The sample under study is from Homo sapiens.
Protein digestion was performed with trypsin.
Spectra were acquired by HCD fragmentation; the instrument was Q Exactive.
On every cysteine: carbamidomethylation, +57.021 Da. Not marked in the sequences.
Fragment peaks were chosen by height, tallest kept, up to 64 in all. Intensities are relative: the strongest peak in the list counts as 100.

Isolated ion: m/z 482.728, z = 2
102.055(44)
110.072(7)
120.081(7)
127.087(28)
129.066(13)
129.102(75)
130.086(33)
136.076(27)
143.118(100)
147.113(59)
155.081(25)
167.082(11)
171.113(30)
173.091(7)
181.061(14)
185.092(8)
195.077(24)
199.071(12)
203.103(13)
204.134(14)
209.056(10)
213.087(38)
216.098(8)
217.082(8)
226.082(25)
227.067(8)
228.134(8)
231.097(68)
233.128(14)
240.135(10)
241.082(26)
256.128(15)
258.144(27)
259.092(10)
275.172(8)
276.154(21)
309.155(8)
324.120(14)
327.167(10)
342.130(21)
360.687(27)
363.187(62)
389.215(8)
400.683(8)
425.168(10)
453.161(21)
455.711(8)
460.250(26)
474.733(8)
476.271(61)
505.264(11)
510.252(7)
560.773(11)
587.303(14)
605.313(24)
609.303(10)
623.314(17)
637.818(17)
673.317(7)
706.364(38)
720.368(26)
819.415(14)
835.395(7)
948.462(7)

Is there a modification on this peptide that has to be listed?
No, none.

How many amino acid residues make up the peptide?
8 residues in total.

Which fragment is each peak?
y(1)-H2O (129.102), a(2) (231.097), y(3) (363.187), y(4) (476.271), y(1) (147.113), a(1) (102.055), y(6) (706.364), y(1)-NH3 (130.086), y(2)-H2O (258.144), b(2)-H2O (241.082), y(5) (605.313), b(3)-H2O (342.130), y(2) (276.154), y(5)-H2O (587.303), b(2) (259.092)

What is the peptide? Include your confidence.
EETELSEK
Estimated probability: 99%
Close rivals: n/a

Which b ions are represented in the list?
b2.

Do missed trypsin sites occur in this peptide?
Zero.

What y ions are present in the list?
y1, y2, y3, y4, y5 and y6.

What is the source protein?
Male-specific lethal 1 homolog (MSL1, Q68DK7), residues 292 to 299.